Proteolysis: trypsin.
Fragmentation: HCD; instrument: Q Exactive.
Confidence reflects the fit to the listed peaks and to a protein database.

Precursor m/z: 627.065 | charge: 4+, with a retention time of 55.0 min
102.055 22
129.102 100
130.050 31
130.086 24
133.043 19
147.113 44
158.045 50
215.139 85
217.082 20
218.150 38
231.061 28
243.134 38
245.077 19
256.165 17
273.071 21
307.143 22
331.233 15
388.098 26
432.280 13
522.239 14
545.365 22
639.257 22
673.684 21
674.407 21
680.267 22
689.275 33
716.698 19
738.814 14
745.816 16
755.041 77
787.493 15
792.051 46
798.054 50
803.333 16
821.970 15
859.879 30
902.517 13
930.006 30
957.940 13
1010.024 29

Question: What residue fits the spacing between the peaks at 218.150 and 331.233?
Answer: A gap of 113.083 fits leucine or isoleucine (L/I), residue mass 113.084.

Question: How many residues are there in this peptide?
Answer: Number of residues: 21.

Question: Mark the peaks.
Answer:
  147.113 y1+ +K
  218.150 y2+ +A
  331.233 y3+ +L
  432.280 y4+ +T
  545.365 y5+ +L
  674.407 y6+ +E
  787.493 y7+ +L
  902.517 y8+ +D
  821.970 y14++
  930.006 y16++ +SE
  1010.024 y17++ +C[+57.0215]
  673.684 y17+++
  716.698 y18+++ +E
  755.041 y19+++ +D
  798.054 y20+++ +E
  243.134 b2+ +LE
  859.879 b14++
  129.102 y1-H2O+
  130.086 y1-NH3+
  215.139 a2+
  217.082 int. SE
  231.061 int. DD
  245.077 int. ED
  102.055 imm E
  133.043 imm C(cam)

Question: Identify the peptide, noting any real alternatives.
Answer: LEDEC[+57.0215]SELKRDIDDLELTLAK (very strong)

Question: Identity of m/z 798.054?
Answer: Peak at m/z 798.054, assigned y20+++: the last 20 residues (EDECSELKRDIDDLELTLAK), charge 3+.

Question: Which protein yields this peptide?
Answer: Myosin-7 (MYH7, P12883), residues 943 to 963.

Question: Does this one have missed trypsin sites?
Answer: It contains 2, located after K9 and R10.